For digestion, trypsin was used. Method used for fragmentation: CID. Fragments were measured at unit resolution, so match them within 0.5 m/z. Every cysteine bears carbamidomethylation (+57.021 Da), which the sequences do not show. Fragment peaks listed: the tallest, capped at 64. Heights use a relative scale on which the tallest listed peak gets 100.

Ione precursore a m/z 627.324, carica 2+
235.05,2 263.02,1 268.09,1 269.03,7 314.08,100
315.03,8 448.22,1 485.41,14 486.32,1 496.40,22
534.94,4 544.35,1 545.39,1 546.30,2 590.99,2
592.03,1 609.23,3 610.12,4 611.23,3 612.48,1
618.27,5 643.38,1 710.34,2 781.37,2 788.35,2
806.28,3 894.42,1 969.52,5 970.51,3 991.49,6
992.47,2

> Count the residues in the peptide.
The peptide is 11 residues long.

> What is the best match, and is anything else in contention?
{"DFPLAVYSVDK": "very strong, 99%"}

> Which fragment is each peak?
496.40 (y_9^2), 991.49 (y_9), 618.27 (parent-H2O^2), 806.28 (b_7), 992.47 (b_9), 788.35 (b_7-H2O), 448.22 (y_4)

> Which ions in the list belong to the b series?
b7 and b9.